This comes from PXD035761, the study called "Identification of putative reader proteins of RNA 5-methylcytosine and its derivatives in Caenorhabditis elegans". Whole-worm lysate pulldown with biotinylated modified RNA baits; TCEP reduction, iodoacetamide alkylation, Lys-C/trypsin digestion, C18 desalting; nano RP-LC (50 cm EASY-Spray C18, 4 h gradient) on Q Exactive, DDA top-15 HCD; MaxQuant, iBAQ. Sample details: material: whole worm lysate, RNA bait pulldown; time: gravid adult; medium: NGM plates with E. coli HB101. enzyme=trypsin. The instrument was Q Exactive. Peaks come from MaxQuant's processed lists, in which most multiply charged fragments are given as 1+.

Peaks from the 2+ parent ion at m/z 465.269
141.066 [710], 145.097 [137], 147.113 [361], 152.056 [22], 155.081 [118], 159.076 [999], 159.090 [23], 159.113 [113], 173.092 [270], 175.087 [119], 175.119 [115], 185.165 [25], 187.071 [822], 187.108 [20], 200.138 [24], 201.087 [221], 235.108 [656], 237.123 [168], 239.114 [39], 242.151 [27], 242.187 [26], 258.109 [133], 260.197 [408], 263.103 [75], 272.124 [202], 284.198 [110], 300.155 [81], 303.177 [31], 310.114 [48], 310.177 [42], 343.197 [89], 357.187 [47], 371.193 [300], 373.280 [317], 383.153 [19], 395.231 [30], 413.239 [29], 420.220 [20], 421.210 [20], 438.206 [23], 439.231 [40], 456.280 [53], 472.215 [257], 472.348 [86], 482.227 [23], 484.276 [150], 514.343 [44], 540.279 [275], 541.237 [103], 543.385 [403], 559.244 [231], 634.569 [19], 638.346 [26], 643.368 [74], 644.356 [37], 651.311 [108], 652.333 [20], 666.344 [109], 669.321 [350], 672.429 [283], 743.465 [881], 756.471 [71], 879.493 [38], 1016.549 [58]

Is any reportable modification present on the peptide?
The answer is no.

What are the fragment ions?
147.113 = y1, 159.076 = a2, 173.092 = int(EA-CO), 187.071 = b2, 201.087 = int(EA), 242.187 = y2-H2O, 258.109 = b3, 260.197 = y2, 272.124 = int(AEA), 284.198 = int(AVI), 300.155 = int(EAV), 371.193 = int(AEAV), 373.280 = y3, 413.239 = int(EAVI), 472.348 = y4, 543.385 = y5, 652.333 = b7-H2O, 672.429 = y6, 743.465 = y7

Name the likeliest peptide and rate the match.
1. GEAEAVILK (0.99)

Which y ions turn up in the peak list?
y1, y2, y3, y4, y5, y6 and y7.